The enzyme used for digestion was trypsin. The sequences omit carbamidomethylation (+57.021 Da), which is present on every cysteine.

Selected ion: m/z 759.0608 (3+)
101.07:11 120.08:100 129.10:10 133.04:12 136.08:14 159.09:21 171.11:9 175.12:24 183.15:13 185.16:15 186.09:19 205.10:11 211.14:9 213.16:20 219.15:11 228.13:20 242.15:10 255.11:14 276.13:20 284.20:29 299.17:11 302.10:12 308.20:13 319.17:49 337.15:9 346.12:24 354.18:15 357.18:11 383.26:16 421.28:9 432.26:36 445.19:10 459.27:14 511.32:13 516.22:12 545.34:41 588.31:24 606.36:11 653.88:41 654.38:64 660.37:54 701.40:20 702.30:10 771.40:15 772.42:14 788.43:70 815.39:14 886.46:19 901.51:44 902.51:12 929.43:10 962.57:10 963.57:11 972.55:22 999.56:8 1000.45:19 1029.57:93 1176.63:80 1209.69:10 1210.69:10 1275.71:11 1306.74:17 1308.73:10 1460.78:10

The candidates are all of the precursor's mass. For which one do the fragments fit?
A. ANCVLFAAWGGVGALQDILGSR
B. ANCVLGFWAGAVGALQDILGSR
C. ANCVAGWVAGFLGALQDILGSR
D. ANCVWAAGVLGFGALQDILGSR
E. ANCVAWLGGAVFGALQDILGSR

The answer is E, ANCVAWLGGAVFGALQDILGSR.

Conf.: 0.99
Annotated peaks:
mz,ion
175.12,y1
319.17,y3
432.26,y4
545.34,y5
660.37,y6
788.43,y7
901.51,y8
972.55,y9
1029.57,y10
1176.63,y11
1275.71,y12
1460.78,y15
186.09,b2
346.12,b3
445.19,b4
516.22,b5
702.30,b6
815.39,b7
929.43,b9
771.40,y7-NH3
171.11,int(VA)
205.10,int(FG)
228.13,int(LGG)
242.15,int(LQ)
276.13,int(FGA)
299.17,int(LGGA)
101.07,immonium Q
120.08,immonium F
133.04,immonium C(cam)
159.09,immonium W
Apparently also in the isolation window: IVAVIGAVVDVQFDEGLPPILNALEVQGR [z=4] - b2 213.16, b3 284.20, b4 383.26, y4 459.27, y5 588.31, y6 701.40, y9 999.56, y11 1209.69, y12 1306.74